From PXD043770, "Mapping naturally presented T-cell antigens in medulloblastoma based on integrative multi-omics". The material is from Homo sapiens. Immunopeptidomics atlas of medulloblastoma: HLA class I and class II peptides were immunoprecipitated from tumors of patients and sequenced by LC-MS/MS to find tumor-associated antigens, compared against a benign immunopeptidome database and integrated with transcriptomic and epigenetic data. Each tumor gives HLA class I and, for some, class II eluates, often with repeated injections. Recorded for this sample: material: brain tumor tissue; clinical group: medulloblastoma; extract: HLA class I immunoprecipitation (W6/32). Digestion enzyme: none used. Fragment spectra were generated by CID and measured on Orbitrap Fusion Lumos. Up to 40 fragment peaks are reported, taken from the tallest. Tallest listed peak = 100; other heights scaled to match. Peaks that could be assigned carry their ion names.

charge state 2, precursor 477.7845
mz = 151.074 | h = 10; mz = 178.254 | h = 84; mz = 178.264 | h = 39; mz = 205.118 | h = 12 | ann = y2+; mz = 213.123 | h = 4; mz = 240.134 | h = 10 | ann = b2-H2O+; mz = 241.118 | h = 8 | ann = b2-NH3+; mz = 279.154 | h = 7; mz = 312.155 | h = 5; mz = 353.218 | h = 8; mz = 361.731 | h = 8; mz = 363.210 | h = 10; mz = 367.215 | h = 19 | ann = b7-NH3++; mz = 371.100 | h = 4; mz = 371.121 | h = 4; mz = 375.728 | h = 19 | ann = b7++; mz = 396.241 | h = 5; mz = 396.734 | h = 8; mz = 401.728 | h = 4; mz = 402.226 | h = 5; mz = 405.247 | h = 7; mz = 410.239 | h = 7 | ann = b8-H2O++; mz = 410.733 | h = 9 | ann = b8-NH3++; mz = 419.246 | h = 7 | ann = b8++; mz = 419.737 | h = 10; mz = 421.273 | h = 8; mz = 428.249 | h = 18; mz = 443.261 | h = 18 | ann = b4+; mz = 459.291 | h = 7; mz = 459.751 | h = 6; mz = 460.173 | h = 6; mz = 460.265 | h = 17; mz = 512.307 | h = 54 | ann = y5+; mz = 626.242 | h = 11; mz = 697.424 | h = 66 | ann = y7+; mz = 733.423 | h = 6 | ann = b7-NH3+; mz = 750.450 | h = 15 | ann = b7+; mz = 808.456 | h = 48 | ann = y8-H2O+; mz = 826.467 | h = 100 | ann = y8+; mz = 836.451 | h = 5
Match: KEGKPPISV
Certainty: 99%
Chemical formula: C43H75N11O13
Calculated mass: 953.5546 Da
Share of listed intensity explained: 57%
Backbone bonds with an ion: 5 of 8
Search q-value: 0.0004
Source protein: AP-1 complex subunit mu-1 (AP1M1, Q9BXS5)
Species: Homo sapiens
Neutral mass: 953.554 Da
Order taken from the database: G3-K4, P5-I7